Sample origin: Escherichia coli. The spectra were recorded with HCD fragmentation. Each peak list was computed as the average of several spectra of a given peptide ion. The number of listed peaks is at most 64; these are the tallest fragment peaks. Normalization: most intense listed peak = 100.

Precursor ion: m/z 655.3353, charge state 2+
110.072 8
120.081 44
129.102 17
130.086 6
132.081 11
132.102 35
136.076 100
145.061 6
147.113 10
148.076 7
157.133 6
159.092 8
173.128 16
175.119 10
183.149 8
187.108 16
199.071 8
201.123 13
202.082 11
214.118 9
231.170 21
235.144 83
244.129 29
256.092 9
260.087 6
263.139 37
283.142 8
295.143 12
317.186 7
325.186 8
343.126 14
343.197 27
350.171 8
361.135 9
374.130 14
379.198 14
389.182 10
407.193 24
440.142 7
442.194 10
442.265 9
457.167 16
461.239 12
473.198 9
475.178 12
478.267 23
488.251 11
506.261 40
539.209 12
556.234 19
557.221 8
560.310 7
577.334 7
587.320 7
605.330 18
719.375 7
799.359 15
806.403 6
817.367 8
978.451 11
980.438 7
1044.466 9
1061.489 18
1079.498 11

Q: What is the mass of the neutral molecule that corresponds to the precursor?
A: 1308.656 Da. Working: subtract the proton mass 1.00728 from the m/z, then multiply by 2.

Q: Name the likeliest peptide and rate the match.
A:
1) VYSGVVNSGDTVL 99%

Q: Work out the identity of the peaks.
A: 132.10 is y1 +L | 231.17 is y2 +V | 263.14 is b2 +VY | 350.17 is b3 +S | 407.19 is b4 +G | 506.26 is b5 +V | 605.33 is b6 +V | 719.38 is b7 +N | 806.40 is b8 +S | 978.45 is b10 +GD | 1079.50 is b11 +T | 389.18 is b4-H2O | 488.25 is b5-H2O | 587.32 is b6-H2O | 1061.49 is b11-H2O | 235.14 is a2 | 379.20 is a4 | 478.27 is a5 | 577.33 is a6 | 145.06 is int. SG | 173.13 is int. TV-CO | 201.12 is int. TV | 202.08 is int. NS | 214.12 is int. VN | 244.13 is int. SGV | 260.09 is int. SGD | 343.20 is int. SGVV | 361.14 is int. SGDT | 374.13 is int. NSGD | 136.08 is Y immonium

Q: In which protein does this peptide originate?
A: Elongation factor G (fusA, P0A6M8), residues 338 to 350.

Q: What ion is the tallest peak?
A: m/z 136.076: Y immonium, the immonium ion of tyrosine.

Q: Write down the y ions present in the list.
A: y1 and y2.